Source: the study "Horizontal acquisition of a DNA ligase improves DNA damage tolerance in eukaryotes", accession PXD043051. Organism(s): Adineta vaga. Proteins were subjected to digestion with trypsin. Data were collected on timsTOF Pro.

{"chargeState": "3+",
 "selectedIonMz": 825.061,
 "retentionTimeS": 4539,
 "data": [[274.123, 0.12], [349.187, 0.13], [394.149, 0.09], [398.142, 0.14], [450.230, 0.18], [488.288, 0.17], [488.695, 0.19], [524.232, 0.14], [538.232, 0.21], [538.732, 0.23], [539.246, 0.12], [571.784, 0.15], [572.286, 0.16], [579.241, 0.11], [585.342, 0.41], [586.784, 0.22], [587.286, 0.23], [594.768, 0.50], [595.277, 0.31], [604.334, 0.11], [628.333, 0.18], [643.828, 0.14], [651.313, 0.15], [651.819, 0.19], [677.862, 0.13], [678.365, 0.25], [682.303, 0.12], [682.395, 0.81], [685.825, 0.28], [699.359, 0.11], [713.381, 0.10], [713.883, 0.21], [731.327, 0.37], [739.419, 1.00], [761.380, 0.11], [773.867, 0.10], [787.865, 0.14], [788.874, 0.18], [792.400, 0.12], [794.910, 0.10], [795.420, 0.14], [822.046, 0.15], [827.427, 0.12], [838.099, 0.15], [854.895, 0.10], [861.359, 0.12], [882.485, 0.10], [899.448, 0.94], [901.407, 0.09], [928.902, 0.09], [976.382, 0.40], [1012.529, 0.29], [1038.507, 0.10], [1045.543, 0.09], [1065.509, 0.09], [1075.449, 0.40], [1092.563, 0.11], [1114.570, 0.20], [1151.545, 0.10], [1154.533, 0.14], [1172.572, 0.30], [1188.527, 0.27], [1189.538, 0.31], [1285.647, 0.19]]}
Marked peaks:
488.288 y4+
585.342 y5+ +P
682.395 y6+ +P
739.419 y7+ +G
899.448 y8+ +C(cam)
450.230 y8++
1012.529 y9+ +I
1172.572 y10+ +C(cam)
586.784 y10++
1285.647 y11+ +I
1038.507 y19++
398.142 b3+ +EHM
861.359 b8+
976.382 b9+ +D
488.695 b9++
1075.449 b10+ +V
538.232 b10++
1188.527 b11+ +L
594.768 b11++
651.313 b12++ +I
731.327 b13++ +C(cam)
787.865 b14++ +I
274.123 IC(cam) internal
349.187 PPPG internal
579.241 PPPGDD internal
538.732 b10++ M+1
587.286 y10++ M+1
651.819 b12++ M+1
1189.538 b11+ M+1
Call: EHMPPPGDDVLIC(cam)IC(cam)GPPPMIK, 99%
Elemental formula: C108H173N27O31S4
Explained intensity: 64%
Bond coverage: 12 of 21
Measured neutral mass: 2472.161 Da
Order taken from the database: E1-M3, P4-D8, P19-K22